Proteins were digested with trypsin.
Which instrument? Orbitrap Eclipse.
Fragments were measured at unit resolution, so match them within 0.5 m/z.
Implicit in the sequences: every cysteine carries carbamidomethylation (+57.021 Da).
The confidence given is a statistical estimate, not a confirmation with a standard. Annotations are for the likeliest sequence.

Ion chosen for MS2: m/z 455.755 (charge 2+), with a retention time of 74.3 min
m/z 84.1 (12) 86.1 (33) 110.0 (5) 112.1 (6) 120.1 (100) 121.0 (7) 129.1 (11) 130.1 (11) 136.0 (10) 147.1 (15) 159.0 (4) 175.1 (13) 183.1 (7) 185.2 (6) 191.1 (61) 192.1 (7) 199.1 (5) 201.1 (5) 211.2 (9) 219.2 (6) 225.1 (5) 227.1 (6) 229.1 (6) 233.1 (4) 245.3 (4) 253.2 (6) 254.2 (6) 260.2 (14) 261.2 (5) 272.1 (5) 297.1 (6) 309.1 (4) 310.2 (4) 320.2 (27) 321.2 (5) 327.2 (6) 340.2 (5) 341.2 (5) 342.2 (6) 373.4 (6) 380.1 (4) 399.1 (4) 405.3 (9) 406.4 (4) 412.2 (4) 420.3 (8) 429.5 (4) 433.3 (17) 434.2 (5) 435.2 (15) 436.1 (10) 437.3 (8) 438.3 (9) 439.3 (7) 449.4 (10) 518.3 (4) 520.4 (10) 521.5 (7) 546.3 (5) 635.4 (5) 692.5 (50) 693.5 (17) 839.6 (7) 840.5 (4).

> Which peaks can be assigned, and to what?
{"147.1": "y(1) +K", "260.2": "y(2) +L", "373.4": "y(3) +L", "520.4": "y(4) +F", "635.4": "y(5) +D", "692.5": "y(6) +G", "839.6": "y(7) +F", "420.3": "y(7)^2+", "219.2": "b(2) +AF", "129.1": "y(1)-H2O", "201.1": "b(2)-H2O", "191.1": "a(2)", "86.1": "imm L/I", "120.1": "imm F", "693.5": "y(6) 13C", "840.5": "y(7) 13C"}

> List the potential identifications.
AFGDFLLK
How sure: 99%

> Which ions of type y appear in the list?
y1, y2, y3, y4, y5, y6 and y7.

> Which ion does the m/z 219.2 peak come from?
Ion b(2) is the peak at m/z 219.2: the first 2 residues (AF), charge 1+.